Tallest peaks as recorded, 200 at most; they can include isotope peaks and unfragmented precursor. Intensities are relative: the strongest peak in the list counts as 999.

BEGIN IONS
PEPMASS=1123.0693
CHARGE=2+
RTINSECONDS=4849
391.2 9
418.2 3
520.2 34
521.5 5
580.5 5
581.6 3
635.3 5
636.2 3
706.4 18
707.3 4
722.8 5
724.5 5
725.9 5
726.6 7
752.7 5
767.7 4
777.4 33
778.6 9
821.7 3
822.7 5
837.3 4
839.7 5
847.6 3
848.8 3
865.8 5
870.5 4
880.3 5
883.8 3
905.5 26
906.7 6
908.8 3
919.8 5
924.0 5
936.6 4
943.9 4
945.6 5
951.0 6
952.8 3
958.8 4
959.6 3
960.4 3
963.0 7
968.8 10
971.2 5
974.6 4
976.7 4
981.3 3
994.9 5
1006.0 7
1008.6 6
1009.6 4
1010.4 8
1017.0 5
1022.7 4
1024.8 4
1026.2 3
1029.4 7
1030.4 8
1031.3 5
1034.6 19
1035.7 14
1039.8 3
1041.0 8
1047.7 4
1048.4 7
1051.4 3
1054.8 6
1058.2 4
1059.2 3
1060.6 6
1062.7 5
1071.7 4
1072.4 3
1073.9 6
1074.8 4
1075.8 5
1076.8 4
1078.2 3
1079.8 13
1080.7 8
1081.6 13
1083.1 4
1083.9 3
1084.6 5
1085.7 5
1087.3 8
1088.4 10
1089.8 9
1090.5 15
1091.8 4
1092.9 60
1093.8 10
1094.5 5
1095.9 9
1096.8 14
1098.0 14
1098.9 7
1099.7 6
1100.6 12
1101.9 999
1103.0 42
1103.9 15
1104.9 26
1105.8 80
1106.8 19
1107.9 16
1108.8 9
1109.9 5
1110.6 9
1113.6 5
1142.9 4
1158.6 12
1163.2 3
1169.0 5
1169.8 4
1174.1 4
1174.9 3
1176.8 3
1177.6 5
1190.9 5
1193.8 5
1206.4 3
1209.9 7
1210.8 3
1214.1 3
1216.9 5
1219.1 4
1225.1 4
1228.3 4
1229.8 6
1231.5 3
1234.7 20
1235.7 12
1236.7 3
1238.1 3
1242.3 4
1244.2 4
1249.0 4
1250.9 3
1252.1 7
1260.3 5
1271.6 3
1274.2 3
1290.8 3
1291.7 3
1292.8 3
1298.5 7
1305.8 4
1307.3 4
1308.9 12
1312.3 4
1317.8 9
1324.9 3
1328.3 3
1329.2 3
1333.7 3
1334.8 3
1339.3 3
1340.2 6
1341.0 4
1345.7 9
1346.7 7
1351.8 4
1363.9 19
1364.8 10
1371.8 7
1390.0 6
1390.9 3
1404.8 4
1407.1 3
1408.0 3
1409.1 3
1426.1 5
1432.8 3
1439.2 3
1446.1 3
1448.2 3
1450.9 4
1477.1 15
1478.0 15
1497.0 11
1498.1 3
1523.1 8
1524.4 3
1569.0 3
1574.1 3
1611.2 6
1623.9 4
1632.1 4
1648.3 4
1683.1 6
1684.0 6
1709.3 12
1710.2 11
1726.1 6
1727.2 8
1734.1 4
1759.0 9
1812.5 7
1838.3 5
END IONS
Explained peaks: 520.2 is y4, 777.4 is y7, 778.6 is y7 iso1, 905.5 is y8, 1105.8 is y10, 1106.8 is y10 iso1
Potential peptides:
* [Carbamyl]-LATALQKLEEAEKAADESER (35%)

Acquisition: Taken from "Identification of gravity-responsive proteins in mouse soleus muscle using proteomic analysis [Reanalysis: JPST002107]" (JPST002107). Sampled organism(s): Mus musculus. The sample: strain: C57BL/6J; material: soleus muscle; treatment: hindlimb unloading. enzyme=trypsin. Data acquired on LTQ Orbitrap Elite. Fragment tolerance: 0.5 m/z.